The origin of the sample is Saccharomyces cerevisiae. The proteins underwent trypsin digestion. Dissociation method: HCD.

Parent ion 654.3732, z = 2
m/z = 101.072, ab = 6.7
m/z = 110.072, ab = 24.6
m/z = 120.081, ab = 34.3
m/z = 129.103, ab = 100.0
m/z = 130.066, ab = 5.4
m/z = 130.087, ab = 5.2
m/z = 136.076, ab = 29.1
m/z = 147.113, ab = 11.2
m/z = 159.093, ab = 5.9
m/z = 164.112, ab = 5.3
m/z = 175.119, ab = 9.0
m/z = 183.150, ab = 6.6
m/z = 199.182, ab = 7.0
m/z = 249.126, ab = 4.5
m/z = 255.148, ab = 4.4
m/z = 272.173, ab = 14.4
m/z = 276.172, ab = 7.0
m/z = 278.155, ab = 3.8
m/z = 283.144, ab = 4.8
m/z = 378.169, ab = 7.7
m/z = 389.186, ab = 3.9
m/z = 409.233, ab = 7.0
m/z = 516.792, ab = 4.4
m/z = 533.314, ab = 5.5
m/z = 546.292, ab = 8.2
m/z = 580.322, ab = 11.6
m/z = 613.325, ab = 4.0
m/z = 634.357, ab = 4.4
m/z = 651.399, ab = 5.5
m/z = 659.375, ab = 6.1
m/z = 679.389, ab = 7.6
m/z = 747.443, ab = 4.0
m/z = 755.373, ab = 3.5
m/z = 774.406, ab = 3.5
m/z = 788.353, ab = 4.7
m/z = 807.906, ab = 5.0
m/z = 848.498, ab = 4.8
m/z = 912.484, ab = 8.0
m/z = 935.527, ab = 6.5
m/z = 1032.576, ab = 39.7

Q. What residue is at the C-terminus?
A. Lysine, i.e. K.

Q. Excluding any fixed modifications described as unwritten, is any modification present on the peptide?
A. No modifications to list.

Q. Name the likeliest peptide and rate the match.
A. FKPSTLTWSIK (prob. 0.99)

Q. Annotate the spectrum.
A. immonium F 120.081, y1-H2O 129.103, y1-NH3 130.087, y1 147.113, immonium W 159.093, b2 276.172, y9++ 516.792, y4 533.314, y5 634.357, y6 747.443, y7 848.498, y8 935.527, y9 1032.576